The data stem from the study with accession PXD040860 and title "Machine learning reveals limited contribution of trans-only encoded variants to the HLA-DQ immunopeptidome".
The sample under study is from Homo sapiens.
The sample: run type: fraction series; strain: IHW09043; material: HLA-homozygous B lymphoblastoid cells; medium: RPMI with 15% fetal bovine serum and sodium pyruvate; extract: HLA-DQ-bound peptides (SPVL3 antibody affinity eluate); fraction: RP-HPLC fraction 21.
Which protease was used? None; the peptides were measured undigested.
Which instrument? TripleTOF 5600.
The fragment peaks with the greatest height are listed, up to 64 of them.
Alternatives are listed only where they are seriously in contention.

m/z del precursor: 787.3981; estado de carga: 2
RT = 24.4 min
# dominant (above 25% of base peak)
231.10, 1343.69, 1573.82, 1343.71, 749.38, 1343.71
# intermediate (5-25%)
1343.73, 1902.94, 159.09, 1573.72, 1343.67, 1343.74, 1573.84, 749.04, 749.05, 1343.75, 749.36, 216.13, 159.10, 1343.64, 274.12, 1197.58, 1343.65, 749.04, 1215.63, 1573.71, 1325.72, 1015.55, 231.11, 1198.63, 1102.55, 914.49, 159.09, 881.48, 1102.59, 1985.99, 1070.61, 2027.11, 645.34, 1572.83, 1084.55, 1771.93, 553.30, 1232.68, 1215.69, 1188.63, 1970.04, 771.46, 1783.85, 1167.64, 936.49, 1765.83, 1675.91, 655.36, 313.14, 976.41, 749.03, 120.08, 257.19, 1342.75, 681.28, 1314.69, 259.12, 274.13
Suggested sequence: WSGVSKGLAESLQPD
Match confidence: 90%
Other candidates: none close
Calculated mass: 1572.7784 Da; Error: +2.1 ppm; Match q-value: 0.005; Protein: Cytokine receptor common subunit gamma (IL2RG, P31785); Position in protein: 310-324; Measured neutral mass: 1572.782 Da; Residues the ladder does not order: W1-S2, G3-K6, G7-S11, P14-D15
Peak labels: 159.09: immonium W, 231.10: y2, 274.12: b2, 645.34: b6, 1084.55: b11-H2O, 1102.55: b11, 1215.63: b12, 1343.69: b13